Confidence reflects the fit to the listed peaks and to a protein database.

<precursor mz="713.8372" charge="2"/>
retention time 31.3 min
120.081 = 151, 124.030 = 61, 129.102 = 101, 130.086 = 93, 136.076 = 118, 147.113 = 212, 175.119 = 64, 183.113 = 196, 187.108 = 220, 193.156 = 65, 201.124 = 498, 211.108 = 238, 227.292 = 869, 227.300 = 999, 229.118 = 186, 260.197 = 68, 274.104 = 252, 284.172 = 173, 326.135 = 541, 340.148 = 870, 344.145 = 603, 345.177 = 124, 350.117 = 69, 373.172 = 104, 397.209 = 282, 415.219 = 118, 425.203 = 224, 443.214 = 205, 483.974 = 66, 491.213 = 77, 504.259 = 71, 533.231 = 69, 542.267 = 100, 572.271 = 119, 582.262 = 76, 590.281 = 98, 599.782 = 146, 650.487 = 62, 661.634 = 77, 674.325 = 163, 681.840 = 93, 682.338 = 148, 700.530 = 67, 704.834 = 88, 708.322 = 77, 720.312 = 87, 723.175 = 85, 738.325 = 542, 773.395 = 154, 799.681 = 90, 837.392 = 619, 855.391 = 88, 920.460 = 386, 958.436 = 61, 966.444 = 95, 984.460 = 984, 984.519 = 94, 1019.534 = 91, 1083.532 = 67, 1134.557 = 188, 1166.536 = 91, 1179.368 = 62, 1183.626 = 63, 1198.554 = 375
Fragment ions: 147.113 -> y_1 +K; 284.172 -> y_2 +H; 504.259 -> y_4 +GY; 738.325 -> y_6 +SM(ox); 837.392 -> y_7 +V; 984.460 -> y_8 +F; 1083.532 -> y_9 +V; 542.267 -> y_9++; 1198.554 -> y_10 +D; 599.782 -> y_10++; 229.118 -> b_2 +EV; 344.145 -> b_3 +D; 443.214 -> b_4 +V; 590.281 -> b_5 +F; 129.102 -> y_1-H2O; 130.086 -> y_1-NH3; 674.325 -> y_6-CH4SO; 720.312 -> y_6-H2O; 773.395 -> y_7-CH4SO; 920.460 -> y_8-CH4SO; 966.444 -> y_8-H2O; 1019.534 -> y_9-CH4SO; 1134.557 -> y_10-CH4SO; 211.108 -> b_2-H2O; 326.135 -> b_3-H2O; 425.203 -> b_4-H2O; 572.271 -> b_5-H2O; 201.124 -> a_2; 415.219 -> a_4; 681.840 -> precursor-CH4SO++; 704.834 -> precursor-H2O++; 187.108 -> int(VS); 120.081 -> imm(F); 136.076 -> imm(Y); 682.338 -> precursor-CH4SO++ 13C
Proposed sequence: EVDVFVSM(ox)GYHK (prob. 0.99)
Mods: oxidation on M8 | Chemical formula: C64H95N15O20S | Theoretical neutral mass: 1425.6599 Da | Matched intensity: 61% | Source protein: Hyaluronan and proteoglycan link protein 1 (HAPLN1, P10915) | Taxon: Homo sapiens | Residues the ladder does not order: E1-V2, S7-M8, G9-Y10

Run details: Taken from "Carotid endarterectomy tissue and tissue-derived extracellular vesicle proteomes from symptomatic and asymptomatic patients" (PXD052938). Origin (species): Homo sapiens. The protease used was trypsin. Spectra were acquired by HCD fragmentation; the instrument was Orbitrap Exploris 480.